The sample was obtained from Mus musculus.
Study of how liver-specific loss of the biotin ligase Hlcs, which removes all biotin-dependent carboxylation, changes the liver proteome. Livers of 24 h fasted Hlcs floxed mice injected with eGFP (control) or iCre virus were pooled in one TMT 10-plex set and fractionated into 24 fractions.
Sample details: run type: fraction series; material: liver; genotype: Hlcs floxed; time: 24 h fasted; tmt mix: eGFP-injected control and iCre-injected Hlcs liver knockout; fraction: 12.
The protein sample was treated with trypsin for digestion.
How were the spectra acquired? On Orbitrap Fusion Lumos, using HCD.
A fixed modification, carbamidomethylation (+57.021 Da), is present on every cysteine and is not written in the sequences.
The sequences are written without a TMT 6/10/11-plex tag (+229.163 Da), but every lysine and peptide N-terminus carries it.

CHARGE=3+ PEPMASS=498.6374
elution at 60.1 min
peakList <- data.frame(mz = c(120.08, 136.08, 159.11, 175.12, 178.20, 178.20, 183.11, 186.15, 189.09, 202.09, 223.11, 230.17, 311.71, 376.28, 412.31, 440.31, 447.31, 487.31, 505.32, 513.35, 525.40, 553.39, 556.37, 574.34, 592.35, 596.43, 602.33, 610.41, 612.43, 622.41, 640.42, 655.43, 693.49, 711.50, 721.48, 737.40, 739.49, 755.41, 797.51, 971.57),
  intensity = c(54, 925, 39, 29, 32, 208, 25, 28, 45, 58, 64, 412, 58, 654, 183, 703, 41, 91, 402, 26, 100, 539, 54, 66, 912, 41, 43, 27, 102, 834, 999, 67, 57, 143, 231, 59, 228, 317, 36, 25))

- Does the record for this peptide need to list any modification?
  No reportable modification.

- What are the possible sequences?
  PLISVYSEK, 0.99

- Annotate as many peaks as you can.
  imm Y 136.08
intact tag 230.17
y1 376.28
a2 412.31
b2 440.31
y2-H2O 487.31
y2 505.32
a3 525.40
b3 553.39
y3-H2O 574.34
y3 592.35
a4 612.43
b4-H2O 622.41
b4 640.42
a5 711.50
b5-H2O 721.48
y4-H2O 737.40
b5 739.49
y4 755.41
b7-H2O 971.57

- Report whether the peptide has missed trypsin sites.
  Missed sites: 0.

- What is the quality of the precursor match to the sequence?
  Theory gives m/z 498.6375; the error is then -0.2 ppm.

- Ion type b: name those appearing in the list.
  b2, b3, b4 and b5.

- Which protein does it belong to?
  Large ribosomal subunit protein uL4 (Rpl4, Q9D8E6), residues 6 to 14.